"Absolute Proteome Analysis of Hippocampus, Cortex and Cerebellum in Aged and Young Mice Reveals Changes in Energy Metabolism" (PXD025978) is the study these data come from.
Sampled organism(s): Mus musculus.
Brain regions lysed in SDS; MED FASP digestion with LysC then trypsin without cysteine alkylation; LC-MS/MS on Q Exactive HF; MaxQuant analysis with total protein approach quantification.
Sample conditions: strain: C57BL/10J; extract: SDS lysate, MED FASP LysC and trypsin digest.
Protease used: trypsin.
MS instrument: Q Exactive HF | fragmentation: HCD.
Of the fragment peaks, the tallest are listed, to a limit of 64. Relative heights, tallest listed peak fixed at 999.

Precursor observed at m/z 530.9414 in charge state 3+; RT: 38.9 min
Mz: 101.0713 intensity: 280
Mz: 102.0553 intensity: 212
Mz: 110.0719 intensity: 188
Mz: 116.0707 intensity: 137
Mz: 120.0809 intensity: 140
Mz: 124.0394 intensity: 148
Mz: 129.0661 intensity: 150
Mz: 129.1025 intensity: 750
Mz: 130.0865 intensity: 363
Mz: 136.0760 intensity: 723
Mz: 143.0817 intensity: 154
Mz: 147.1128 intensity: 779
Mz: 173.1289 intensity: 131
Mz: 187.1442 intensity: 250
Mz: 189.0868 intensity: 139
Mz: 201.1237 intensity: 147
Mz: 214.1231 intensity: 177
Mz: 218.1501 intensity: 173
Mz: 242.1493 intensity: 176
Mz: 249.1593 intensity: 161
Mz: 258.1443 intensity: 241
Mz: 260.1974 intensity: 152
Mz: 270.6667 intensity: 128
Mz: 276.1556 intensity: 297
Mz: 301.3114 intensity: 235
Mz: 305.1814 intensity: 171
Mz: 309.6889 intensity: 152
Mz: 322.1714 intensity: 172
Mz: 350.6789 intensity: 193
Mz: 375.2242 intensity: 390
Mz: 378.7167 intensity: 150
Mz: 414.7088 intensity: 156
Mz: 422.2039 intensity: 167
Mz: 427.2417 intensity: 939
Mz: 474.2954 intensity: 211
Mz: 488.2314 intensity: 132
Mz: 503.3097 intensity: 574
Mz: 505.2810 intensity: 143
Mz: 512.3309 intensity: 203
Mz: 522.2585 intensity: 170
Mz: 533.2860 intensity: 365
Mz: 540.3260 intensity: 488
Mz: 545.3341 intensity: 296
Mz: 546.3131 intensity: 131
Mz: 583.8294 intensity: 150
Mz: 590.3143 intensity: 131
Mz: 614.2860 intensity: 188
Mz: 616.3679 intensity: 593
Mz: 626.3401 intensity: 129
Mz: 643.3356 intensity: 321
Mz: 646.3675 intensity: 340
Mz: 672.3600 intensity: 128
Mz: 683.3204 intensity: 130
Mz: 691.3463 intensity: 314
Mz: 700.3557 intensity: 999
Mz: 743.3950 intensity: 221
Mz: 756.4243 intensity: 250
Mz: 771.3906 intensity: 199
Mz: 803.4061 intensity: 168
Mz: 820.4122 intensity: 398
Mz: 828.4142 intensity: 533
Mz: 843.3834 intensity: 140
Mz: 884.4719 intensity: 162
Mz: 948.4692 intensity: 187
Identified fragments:
imm(Q)	101.0713
imm(E)	102.0553
int. GA	129.0661
y1-H2O+	129.1025
y1-NH3+	130.0865
int. AA	143.0817
y1+	147.1128
b4++	214.1231
int. QL	242.1493
y2-H2O+	258.1443
b5++	270.6667
y2+	276.1556
b6++	322.1714
b7++	350.6789
y3+	375.2242
b9++	414.7088
b4+	427.2417
y4+	474.2954
b10++	488.2314
a5+	512.3309
b5+	540.3260
y5+	545.3341
y6+	616.3679
b6+	643.3356
a7+	672.3600
b7+	700.3557
a8+	743.3950
y8-CH4SO+	756.4243
b8+	771.3906
b9+	828.4142
Leading candidate: RAAQLCGAGM[+15.9949]AAVVEK
Certainty: 0.99
Mods: oxidation on M10; Calculated mass: 1589.8018 Da; Precursor mass error: +0.4 ppm; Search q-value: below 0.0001; From protein: Hexokinase-1 (Hk1, P17710); Residues: 885-900; Taxon: Mus musculus